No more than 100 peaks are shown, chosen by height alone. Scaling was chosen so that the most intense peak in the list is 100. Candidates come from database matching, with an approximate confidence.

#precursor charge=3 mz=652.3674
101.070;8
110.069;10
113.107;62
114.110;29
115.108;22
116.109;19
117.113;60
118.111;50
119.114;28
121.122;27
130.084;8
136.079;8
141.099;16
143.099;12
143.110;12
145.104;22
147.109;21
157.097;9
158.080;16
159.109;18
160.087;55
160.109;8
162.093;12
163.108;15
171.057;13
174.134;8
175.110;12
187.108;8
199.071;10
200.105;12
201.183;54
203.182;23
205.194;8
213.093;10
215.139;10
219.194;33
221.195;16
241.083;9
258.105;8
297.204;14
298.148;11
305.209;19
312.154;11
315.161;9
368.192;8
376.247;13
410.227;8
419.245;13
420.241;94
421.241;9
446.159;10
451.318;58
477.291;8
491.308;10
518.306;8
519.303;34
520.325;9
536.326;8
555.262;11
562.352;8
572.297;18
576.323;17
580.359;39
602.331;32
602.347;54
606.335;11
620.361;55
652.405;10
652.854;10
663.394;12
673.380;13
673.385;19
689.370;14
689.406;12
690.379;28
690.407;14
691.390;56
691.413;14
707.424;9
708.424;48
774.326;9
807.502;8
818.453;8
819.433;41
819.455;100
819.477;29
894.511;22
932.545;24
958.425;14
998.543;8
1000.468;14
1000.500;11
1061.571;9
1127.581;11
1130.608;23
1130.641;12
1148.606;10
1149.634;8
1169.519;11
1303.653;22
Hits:
1. (+304.21)-DVTAQLESVQEK(+304.21) (0.99)
Molecular formula: C70[13C]14H143N21[15N]2O29; Theoretical neutral mass: 1954.0832 Da; Precursor mass error: -1.5 ppm; Backbone bonds with an ion: 11 of 11; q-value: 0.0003; Protein: Hyaluronan mediated motility receptor (Hmmr, Q00547); Neutral mass: 1954.080 Da
Fragment matches: 101.07 [imm Q], 113.11 [reporter], 114.11 [reporter], 115.11 [reporter], 116.11 [reporter], 117.11 [reporter], 118.11 [reporter], 119.11 [reporter], 121.12 [reporter], 420.24 [b1], 421.24 [b1 iso1], 451.32 [y1], 491.31 [a2], 519.30 [b2], 562.35 [y2-H2O], 580.36 [y2], 602.35 [b3-H2O], 620.36 [b3], 663.39 [a4], 673.38 [b4-H2O], 690.41 [y3-H2O], 691.39 [b4], 708.42 [y3], 807.50 [y4], 819.46 [b5], 894.51 [y5], 932.55 [b6], 1061.57 [b7], 1130.61 [b8-H2O], 1148.61 [b8]

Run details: Taxonomy: Mus musculus. Experimental condition: material: cultured fibroblast cells; time: 24 h treatment; medium: DMEM with 10% fetal bovine serum; mixed in run: normal NIH-3T3 and Ras-transformed NIH-3T3 cells treated with vehicle (DMSO), geldanamycin, PU-H71 or pochoxime A. Digestion enzyme: trypsin. Mass spectrometer used: TripleTOF 5600.